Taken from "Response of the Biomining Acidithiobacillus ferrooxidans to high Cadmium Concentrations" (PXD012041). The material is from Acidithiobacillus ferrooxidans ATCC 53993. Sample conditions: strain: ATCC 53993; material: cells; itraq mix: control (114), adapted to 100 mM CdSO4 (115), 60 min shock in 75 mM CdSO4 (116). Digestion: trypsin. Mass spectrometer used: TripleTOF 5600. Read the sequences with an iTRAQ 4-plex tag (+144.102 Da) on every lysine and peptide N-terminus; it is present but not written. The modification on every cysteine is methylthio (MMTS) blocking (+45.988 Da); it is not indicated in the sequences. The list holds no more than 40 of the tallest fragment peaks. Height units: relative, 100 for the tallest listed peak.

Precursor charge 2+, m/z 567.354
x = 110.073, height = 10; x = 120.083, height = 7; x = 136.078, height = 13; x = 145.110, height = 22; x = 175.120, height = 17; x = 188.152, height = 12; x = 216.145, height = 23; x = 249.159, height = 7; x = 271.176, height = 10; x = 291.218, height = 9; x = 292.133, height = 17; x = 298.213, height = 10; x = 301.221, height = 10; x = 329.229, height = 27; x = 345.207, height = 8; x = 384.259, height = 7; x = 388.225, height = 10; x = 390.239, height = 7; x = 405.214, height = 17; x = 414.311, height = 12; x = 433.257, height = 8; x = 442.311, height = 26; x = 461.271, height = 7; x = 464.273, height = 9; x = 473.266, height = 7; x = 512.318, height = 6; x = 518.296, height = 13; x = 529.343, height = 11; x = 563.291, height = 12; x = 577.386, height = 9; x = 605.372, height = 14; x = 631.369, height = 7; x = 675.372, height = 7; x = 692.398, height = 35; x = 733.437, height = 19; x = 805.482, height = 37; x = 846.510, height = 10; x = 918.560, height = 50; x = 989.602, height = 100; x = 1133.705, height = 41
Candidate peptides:
#1 ALLYQLLR [99%]
Elemental formula: C51[13C]3H92N13[15N]O12 | Calculated monoisotopic mass: 1132.7090 Da | Bond coverage: 7 of 7 | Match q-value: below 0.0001 | Precursor neutral mass: 1132.693 Da | Residues whose order the peaks leave open: none
Fragment ions:
x = 110.073, height = 10, label = ?; x = 120.083, height = 7, label = ?; x = 136.078, height = 13, label = imm Y; x = 145.110, height = 22, label = ?; x = 175.120, height = 17, label = y(1); x = 188.152, height = 12, label = a(1); x = 216.145, height = 23, label = b(1); x = 249.159, height = 7, label = ?; x = 271.176, height = 10, label = y(2)-NH3; x = 291.218, height = 9, label = ?; x = 292.133, height = 17, label = ?; x = 298.213, height = 10, label = ?; x = 301.221, height = 10, label = ?; x = 329.229, height = 27, label = b(2); x = 345.207, height = 8, label = ?; x = 384.259, height = 7, label = y(3)-NH3; x = 388.225, height = 10, label = ?; x = 390.239, height = 7, label = ?; x = 405.214, height = 17, label = ?; x = 414.311, height = 12, label = a(3); x = 433.257, height = 8, label = ?; x = 442.311, height = 26, label = b(3); x = 461.271, height = 7, label = ?; x = 464.273, height = 9, label = ?; x = 473.266, height = 7, label = ?; x = 512.318, height = 6, label = y(4)-NH3; x = 518.296, height = 13, label = int(LLYQ); x = 529.343, height = 11, label = y(4); x = 563.291, height = 12, label = ?; x = 577.386, height = 9, label = ?; x = 605.372, height = 14, label = b(4); x = 631.369, height = 7, label = ?; x = 675.372, height = 7, label = y(5)-NH3; x = 692.398, height = 35, label = y(5); x = 733.437, height = 19, label = b(5); x = 805.482, height = 37, label = y(6); x = 846.510, height = 10, label = b(6); x = 918.560, height = 50, label = y(7); x = 989.602, height = 100, label = ?; x = 1133.705, height = 41, label = prec